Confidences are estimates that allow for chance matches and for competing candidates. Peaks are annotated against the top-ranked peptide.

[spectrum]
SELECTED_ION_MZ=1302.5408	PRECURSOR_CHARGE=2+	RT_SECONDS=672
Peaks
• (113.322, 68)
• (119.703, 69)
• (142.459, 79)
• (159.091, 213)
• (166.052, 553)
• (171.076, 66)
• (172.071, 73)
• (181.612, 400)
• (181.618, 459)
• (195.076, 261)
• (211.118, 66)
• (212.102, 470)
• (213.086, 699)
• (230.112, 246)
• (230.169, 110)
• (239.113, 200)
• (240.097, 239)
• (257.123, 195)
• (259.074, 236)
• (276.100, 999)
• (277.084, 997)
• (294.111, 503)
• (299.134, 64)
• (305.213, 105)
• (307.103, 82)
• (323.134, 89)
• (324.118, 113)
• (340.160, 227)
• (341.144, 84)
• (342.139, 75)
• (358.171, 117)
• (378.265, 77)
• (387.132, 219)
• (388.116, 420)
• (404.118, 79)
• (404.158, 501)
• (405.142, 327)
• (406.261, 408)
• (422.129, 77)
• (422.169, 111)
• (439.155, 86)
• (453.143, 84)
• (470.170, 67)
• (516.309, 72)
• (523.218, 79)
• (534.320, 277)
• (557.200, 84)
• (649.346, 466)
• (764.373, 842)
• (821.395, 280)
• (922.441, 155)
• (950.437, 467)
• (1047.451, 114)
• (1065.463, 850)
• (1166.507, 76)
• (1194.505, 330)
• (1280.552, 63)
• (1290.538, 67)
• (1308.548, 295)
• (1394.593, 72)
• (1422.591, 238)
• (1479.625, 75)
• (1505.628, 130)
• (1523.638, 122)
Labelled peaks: 166.052 is y_1 | 294.111 is y_2 | 422.169 is y_3 | 523.218 is y_4 | 406.261 is b_1 | 534.320 is b_2 | 649.346 is b_3 | 764.373 is b_4 | 821.395 is b_5 | 950.437 is b_6 | 1065.463 is b_7 | 1194.505 is b_8 | 1308.548 is b_9 | 1422.591 is b_10 | 1523.638 is b_11 | 230.112 is y_2-CH4SO | 276.100 is y_2-H2O | 277.084 is y_2-NH3 | 358.171 is y_3-CH4SO | 404.158 is y_3-H2O | 405.142 is y_3-NH3 | 516.309 is b_2-H2O | 1047.451 is b_7-H2O | 1290.538 is b_9-H2O | 1505.628 is b_11-H2O | 378.265 is a_1 | 922.441 is a_6 | 1166.507 is a_8 | 1280.552 is a_9 | 1394.593 is a_10 | 172.071 is NG internal | 257.123 is QQ internal | 159.091 is immonium W | 305.213 is intact tag
Peptide: (tmtpro)-TQDDGEDENNTWNGNSTQQM(ox) 99%
Modified residues: a TMTpro tag on the N-terminus and oxidation on M20 | Precursor error: +1.2 ppm | Bonds covered: 15 of 19 | Taxon: Homo sapiens | Neutral mass: 2603.067 Da | Stretches of unproven order: W12-S16

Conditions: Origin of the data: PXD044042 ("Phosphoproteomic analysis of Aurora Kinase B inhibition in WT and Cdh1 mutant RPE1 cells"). organism=Homo sapiens. Conditions of this sample: strain: RPE1; material: cells; tmt mix: wild type and Cdh1 mutant, barasertib and untreated. The peptides result from digestion with trypsin. The instrument in this experiment was Orbitrap Eclipse; ions were fragmented by HCD.